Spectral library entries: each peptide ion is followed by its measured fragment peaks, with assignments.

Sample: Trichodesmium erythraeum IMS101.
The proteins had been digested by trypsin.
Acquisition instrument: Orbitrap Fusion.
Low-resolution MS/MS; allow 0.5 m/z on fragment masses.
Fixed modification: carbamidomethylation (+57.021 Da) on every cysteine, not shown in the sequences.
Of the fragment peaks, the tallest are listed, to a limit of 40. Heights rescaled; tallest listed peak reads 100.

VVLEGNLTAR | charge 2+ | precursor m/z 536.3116
[149.02,4], [171.13,55] "a2", [172.16,5], [175.07,11] "y1", [198.77,4]
[199.12,27] "b2", [200.19,4], [215.10,11], [243.09,6], [281.00,7]
[298.99,14], [312.22,6] "b3", [347.17,7] "y3", [405.10,5], [413.45,16]
[414.19,4], [415.02,7], [416.02,4], [419.05,8], [460.29,4] "y4"
[496.10,4], [520.22,6], [531.18,6], [531.61,7], [574.33,5] "y5"
[614.27,4] "y6-NH3", [631.32,63] "y6", [632.37,20] "y6+i", [742.38,7] "y7-H2O", [743.31,5]
[760.37,64] "y7", [760.92,5], [761.35,22], [762.38,4], [773.35,4]
[856.41,4] "y8-NH3", [873.43,100] "y8", [874.44,45] "y8+i", [875.37,8], [972.48,6] "y9"
Match probability: 0.99